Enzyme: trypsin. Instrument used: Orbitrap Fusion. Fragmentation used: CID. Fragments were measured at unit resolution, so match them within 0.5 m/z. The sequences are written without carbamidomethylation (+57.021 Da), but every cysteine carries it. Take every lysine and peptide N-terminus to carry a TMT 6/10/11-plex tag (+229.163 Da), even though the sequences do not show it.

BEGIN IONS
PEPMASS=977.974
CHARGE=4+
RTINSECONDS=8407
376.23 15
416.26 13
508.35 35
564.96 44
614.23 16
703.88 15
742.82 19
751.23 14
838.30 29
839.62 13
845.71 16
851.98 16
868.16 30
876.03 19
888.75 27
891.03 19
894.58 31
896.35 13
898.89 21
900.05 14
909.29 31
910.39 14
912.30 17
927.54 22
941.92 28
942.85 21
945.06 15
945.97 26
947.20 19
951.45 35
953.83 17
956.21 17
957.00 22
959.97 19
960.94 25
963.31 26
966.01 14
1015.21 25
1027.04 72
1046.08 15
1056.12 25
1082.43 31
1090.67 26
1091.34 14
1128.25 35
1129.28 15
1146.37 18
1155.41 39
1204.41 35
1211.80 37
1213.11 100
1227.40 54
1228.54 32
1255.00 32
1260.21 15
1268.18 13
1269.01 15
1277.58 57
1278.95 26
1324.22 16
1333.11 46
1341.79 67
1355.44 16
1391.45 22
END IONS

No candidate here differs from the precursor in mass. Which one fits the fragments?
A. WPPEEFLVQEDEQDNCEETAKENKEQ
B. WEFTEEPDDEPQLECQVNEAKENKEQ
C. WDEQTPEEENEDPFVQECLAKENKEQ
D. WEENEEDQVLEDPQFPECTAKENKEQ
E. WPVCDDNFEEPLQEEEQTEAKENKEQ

The answer is A.

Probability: 99%
Identified fragments: 876.03 is y5, 912.30 is y11 2+, 1027.04 is y13 2+ +DN, 1090.67 is y14 2+ +Q, 1155.41 is y15 2+ +E, 1213.11 is y16 2+ +D, 1277.58 is y17 2+ +E, 851.98 is y17 3+, 1341.79 is y18 2+ +Q, 894.58 is y18 3+, 1391.45 is y19 2+ +V, 868.16 is b5, 1015.21 is b6 +F, 1128.25 is b7 +L, 1227.40 is b8 +V, 1355.44 is b9 +Q, 1211.80 is b24 3+, 1255.00 is b25 3+ +E, 1129.28 is b7 isotope, 1228.54 is b8 isotope